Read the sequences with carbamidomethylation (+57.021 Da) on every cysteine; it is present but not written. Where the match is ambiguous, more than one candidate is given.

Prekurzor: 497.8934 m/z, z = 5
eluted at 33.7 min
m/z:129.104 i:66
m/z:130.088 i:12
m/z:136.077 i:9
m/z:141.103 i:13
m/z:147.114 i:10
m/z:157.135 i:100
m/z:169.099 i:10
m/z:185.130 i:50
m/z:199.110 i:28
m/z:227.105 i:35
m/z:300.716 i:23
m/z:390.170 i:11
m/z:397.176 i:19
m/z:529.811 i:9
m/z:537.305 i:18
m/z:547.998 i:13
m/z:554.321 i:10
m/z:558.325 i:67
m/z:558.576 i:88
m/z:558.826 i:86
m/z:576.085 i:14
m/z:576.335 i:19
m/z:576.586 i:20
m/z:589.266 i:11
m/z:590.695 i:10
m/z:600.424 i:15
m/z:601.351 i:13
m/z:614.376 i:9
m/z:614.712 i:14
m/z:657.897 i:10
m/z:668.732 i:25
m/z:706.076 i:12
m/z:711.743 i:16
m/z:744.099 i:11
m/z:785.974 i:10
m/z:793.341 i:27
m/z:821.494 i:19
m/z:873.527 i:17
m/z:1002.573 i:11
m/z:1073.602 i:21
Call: ALAPEYAKAAGKLKAEGSEIRLAK (99%)
Monoisotopic mass: 2484.4064 Da
Precursor error: +9.7 ppm
Bonds covered: 15 of 23
Order not shown by the fragments: A1-L2, A10-K12, G17-E19, I20-A23
Marked peaks: y1-H2O = 129.10, y1-NH3 = 130.09, immonium Y = 136.08, int AP-CO = 141.10, y1 = 147.11, a2 = 157.14, int AP = 169.10, b2 = 185.13, int PE-CO = 199.11, int PE = 227.11, y5 2+ = 300.72, int PEY = 390.17, y10 2+ = 537.31, y16 3+ = 548.00, y17 3+ = 590.70, y5 = 600.42, y11 2+ = 601.35, y18 3+ = 614.38, y18 3+ M+1 = 614.71, y12 2+ = 657.90, y19 3+ = 668.73, y20 3+ = 711.74, y21 3+ = 744.10, y15 2+ = 785.97, y16 2+ = 821.49, y8 = 873.53, y9 = 1002.57, y10 = 1073.60

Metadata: Derived from Homo sapiens. Digestion enzyme: trypsin. Fragmentation method: HCD.